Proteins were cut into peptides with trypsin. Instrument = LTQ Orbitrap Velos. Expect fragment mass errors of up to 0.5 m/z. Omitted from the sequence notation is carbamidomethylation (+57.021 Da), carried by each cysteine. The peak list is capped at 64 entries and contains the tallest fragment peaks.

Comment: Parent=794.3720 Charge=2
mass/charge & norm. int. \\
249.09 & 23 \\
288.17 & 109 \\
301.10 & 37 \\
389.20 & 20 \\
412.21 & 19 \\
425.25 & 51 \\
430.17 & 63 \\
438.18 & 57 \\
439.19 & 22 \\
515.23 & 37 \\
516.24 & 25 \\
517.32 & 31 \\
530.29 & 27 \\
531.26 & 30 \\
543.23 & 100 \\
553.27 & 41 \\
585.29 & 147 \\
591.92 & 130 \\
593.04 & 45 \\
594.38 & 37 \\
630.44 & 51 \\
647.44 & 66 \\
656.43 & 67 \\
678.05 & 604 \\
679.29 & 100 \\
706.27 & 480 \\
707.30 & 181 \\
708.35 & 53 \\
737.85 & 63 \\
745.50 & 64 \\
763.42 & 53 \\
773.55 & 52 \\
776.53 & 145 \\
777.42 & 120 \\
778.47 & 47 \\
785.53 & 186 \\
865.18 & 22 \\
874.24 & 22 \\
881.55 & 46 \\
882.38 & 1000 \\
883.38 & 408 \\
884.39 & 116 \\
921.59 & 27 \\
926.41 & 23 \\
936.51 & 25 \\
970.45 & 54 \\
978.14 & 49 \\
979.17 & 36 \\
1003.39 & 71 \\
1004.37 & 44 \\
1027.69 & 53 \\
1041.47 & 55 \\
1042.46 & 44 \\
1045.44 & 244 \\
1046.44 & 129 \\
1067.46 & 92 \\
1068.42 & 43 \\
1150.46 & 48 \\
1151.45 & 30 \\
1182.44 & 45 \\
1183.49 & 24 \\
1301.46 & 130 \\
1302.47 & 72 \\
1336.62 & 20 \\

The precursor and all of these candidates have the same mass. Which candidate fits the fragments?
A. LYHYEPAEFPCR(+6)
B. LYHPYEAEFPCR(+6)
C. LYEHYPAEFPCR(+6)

C, namely LYEHYPAEFPCR(+6). Match counts for b and y ions: 10 for A, 8 for B and 14 for C.

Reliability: high
Marked peaks:
* 249.09 = a2
* 438.18 = y3
* 439.19 = y3 13C
* 515.23 = a4
* 543.23 = b4
* 585.29 = y4
* 591.92 = y9++
* 656.43 = y10++
* 706.27 = b5
* 707.30 = b5 13C
* 737.85 = y11++
* 785.53 = precursor-H2O++
* 874.24 = b7
* 882.38 = y7
* 883.38 = y7 13C
* 1003.39 = b8
* 1004.37 = b8 13C
* 1045.44 = y8
* 1046.44 = y8 13C
* 1150.46 = b9
* 1151.45 = b9 13C
* 1182.44 = y9
* 1183.49 = y9 13C